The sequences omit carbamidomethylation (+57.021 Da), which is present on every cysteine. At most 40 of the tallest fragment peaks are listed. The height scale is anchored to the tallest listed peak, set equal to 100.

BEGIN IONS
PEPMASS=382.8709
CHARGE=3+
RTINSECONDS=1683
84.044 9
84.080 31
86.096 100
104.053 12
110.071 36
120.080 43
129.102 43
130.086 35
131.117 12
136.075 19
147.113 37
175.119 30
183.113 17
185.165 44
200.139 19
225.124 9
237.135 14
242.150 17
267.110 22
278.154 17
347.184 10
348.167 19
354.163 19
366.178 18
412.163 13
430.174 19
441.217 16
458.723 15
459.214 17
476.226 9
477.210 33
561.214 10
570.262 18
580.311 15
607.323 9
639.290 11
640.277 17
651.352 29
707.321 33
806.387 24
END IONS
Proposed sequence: VIQVHEYMK
ID confidence: confident
Molecular formula: C52H83N13O14S
Calculated mass: 1145.5903 Da
Share of listed intensity explained: 71%
Bond coverage: 6 of 8
Taxon: Toxoplasma gondii
Neutral mass: 1145.591 Da
Stretches of unproven order: V1-Q3
Fragment assignments:
y1 147.11
y2 278.15
y3 441.22
y4 570.26
y5 707.32
y5++ 354.16
y6 806.39
y1-H2O 129.10
y1-NH3 130.09
y7-H2O++ 458.72
y7-NH3++ 459.21
a2 185.17
int VH 237.14
int IQ 242.15
int HE 267.11
int VHE-H2O 348.17
int VHE 366.18
int HEY-H2O 412.16
int HEY 430.17
int HEYM 561.21
immonium E-H2O 84.04
immonium K-NH3 84.08
immonium L/I 86.10
immonium M 104.05
immonium H 110.07
immonium Y 136.08

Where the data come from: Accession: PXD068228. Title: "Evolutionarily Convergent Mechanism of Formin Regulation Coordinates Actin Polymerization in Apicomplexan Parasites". The sample was sourced from Toxoplasma gondii ME49. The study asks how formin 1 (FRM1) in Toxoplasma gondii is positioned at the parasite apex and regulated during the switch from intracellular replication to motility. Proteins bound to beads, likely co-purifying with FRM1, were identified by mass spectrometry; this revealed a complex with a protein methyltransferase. Recorded for this sample: strain: ME49; extract: in-gel tryptic digest. Enzymatic digestion was performed using trypsin. Measurements were performed with Orbitrap Eclipse as the instrument.